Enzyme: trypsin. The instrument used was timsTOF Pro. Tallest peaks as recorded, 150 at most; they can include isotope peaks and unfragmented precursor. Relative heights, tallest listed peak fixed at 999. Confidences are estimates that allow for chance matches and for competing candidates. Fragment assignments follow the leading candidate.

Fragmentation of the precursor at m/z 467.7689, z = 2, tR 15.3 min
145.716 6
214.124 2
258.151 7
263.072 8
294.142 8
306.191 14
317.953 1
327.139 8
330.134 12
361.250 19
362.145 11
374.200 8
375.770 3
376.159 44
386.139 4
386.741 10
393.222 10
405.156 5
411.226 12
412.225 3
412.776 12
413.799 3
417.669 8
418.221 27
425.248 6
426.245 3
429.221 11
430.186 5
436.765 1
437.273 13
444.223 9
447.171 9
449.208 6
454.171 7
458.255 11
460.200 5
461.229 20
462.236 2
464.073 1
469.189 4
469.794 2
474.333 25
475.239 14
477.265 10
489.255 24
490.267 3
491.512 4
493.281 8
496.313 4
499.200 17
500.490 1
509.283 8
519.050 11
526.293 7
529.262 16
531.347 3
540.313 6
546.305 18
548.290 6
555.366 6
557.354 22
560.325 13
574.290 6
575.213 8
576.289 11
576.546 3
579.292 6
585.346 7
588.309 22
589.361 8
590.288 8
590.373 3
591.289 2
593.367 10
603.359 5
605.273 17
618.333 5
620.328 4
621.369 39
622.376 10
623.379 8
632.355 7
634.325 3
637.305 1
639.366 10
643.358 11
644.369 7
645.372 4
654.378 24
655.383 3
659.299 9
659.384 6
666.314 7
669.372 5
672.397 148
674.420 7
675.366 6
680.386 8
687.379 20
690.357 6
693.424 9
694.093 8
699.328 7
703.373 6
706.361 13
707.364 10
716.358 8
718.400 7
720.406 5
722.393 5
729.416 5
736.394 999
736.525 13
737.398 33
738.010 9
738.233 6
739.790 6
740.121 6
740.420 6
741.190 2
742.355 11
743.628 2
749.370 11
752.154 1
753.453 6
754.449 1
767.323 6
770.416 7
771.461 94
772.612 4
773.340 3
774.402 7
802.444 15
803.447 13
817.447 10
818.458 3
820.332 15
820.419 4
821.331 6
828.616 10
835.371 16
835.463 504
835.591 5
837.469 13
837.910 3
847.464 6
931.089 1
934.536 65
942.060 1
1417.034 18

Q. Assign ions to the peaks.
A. 361.250 is y3 +ITK | 474.333 is y4 +L | 621.369 is y5 +M(ox) | 736.394 is y6 +D | 835.463 is y7 +V | 574.290 is b5 | 687.379 is b6 +I | 603.359 is y5-H2O | 672.397 is y6-CH4SO | 817.447 is y7-H2O | 623.379 is b6-CH4SO | 669.372 is b6-H2O | 770.416 is b7-H2O | 659.384 is a6 | 934.536 is precursor | 263.072 is int(DM(ox)) | 376.159 is int(DM(ox)L) | 622.376 is y5 iso1 | 737.398 is y6 iso1

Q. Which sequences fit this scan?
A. VVDM(ox)LITK (prob. 99%)

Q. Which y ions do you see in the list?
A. y3, y4, y5, y6 and y7.

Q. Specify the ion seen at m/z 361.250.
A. mz=361.250; ion=y3; description=the last 3 residues (ITK), charge 1+